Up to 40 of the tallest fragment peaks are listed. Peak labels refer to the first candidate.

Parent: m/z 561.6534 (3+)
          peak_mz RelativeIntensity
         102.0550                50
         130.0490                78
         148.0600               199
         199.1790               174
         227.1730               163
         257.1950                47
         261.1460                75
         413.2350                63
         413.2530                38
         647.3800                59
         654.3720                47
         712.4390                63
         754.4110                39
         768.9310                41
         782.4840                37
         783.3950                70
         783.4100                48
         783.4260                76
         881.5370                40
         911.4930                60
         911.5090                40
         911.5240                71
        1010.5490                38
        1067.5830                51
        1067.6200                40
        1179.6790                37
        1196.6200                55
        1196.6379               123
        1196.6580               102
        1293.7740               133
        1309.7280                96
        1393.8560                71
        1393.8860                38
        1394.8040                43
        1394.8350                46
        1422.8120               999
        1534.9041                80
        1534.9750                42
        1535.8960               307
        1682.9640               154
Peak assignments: 148.06 (y1+), 261.15 (y2+), 227.17 (b2+), 413.24 (b4+), 1293.77 (b13+), 647.38 (b13++), 1422.81 (b14+), 1535.90 (b15+), 130.05 (y1-H2O+), 199.18 (a2+), 1394.80 (a14+), 102.06 (imm(E))
Best hit: LLADVKGARAALNEIE (fairly high)
Formula: C73H127N21O24; Calculated mass: 1681.9363 Da; Explained intensity: 58%; Cleavages seen: 5 of 15; Protein's organism: Homo sapiens; Order taken from the database: A3-D4, V5-N13

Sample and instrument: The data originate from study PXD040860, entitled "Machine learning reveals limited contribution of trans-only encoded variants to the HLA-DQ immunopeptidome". In terms of species, the sample is from Homo sapiens. Experimental condition: run type: fraction series; strain: IHW09090; material: HLA-homozygous B lymphoblastoid cells; medium: RPMI with 15% fetal bovine serum and sodium pyruvate; extract: HLA-DQ-bound peptides (SPVL3 antibody affinity eluate); fraction: RP-HPLC fraction 22. The peptides were not produced by a protease digestion step. For these measurements the instrument was TripleTOF 5600.